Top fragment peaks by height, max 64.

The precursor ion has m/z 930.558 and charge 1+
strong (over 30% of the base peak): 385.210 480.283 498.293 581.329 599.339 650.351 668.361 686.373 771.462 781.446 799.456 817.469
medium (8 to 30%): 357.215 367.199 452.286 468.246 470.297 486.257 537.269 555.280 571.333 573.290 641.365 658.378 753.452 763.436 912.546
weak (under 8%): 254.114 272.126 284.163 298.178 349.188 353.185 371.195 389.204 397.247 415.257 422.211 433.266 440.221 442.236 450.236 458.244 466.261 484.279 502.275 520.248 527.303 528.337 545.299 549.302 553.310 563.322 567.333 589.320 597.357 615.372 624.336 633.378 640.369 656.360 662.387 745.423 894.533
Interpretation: IPSSITSIL (confident, 99%)
Mods: none | Formula: C42H75N9O14 | Share of listed intensity explained: 77% | Residues whose order the peaks leave open: P2-S3
Ion assignments: {"PSS-H2O internal": 254.114, "PSS internal": 272.126, "b3": 298.178, "a4": 357.215, "b4-H2O": 367.199, "b4": 385.210, "SSIT internal": 389.204, "y4-H2O": 415.257, "y4": 433.266, "a5": 470.297, "b5-H2O": 480.283, "PSSIT internal": 486.257, "b5": 498.293, "y5-H2O": 528.337, "PSSITS internal": 573.290, "b6-H2O": 581.329, "b6": 599.339, "y6-H2O": 615.372, "y6": 633.378, "a7": 658.378, "b7-H2O": 668.361, "b7": 686.373, "a8": 771.462, "b8-H2O": 781.446, "b8": 799.456, "y8": 817.469, "prec-H2O": 912.546}

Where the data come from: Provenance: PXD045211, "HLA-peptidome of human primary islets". In terms of species, the sample is from Homo sapiens. Sample conditions: material: pancreatic islets; clinical group: non-diabetic donor; treatment: none (untreated); extract: HLA class I-bound peptides (W6/32 immunoprecipitation). The peptides were not produced by a protease digestion step. Measured on timsTOF SCP.